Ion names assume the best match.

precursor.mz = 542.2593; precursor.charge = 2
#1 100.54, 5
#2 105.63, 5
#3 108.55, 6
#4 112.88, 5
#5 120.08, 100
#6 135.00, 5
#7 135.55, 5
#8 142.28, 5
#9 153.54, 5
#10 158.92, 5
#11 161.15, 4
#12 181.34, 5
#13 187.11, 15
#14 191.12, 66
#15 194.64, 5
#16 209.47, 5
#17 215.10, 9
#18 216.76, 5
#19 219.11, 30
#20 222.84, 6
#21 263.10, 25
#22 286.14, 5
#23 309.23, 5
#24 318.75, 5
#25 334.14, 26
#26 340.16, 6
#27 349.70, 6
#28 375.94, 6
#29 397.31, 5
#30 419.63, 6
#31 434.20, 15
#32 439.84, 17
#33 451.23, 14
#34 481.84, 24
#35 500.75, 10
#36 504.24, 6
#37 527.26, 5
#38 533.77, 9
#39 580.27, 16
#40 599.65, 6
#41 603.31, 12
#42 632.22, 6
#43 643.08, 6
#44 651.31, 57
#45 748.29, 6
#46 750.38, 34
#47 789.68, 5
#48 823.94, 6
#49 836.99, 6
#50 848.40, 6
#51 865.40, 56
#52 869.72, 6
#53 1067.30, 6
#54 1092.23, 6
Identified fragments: 451.23 = y3; 580.27 = y4; 651.31 = y5; 750.38 = y6; 865.40 = y7; 219.11 = b2; 334.14 = b3; 504.24 = b5; 434.20 = y3-NH3; 191.12 = a2; 187.11 = DV-CO internal; 215.10 = DV internal; 263.10 = FD internal; 286.14 = DVA internal; 120.08 = F immonium
ID: AFDVAEREF
Conf.: 99%
Competing matches: nothing close
Mods: none
Elemental formula: C49H70N12O16
Monoisotopic mass: 1082.5033 Da
Precursor mass error: +0.7 ppm
Cleavages seen: 5 of 8
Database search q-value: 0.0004
Protein match: [F-actin]-monooxygenase MICAL2 (MICAL2, O94851)
Position in protein: 580-588
Organism: Homo sapiens

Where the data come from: Organism of origin: Homo sapiens. Enzyme: none (no digestion step). Ion dissociation was performed by HCD.